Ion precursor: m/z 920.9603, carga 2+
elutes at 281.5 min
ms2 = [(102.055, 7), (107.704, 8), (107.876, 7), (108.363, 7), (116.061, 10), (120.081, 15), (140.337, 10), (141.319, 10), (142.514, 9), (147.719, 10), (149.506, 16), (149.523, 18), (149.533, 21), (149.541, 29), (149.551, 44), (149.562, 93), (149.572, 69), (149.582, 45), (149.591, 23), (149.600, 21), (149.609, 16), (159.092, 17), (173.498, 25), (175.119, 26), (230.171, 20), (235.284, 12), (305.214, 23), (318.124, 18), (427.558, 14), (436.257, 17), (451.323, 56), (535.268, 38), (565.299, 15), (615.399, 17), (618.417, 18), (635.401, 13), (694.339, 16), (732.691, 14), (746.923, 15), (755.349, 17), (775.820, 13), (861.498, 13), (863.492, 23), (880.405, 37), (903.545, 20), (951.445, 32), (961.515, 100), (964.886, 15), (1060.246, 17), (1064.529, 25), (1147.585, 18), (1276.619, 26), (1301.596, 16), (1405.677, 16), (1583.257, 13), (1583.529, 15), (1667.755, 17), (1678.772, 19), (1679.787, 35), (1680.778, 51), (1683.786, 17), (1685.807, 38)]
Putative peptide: (tmtpro)-MEEADALIESLC(cam)R
P(correct): 99%
Not ruled out: none in contention
Modified residues: a TMTpro tag on the N-terminus and carbamidomethylation on C12
Precursor mass error: +1.6 ppm
Backbone bonds with an ion: 8 of 12
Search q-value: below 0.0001
Taxon: Mus musculus
Neutral mass: 1839.906 Da
Stretches of unproven order: A4-D5, I8-E9, S10-C12
Labelled peaks: 175.119 -> y1, 535.268 -> y4, 961.515 -> y8, 1147.585 -> y10, 1276.619 -> y11, 1405.677 -> y12, 436.257 -> b1, 565.299 -> b2, 694.339 -> b3, 880.405 -> b5, 951.445 -> b6, 1064.529 -> b7, 318.124 -> y2-NH3, 102.055 -> imm E, 305.214 -> whole tag

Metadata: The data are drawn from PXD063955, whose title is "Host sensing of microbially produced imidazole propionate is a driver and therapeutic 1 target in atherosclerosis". This one is from Mus musculus. The sample was digested using trypsin. Mass spectrometer: Orbitrap Fusion. Fragmentation method: HCD.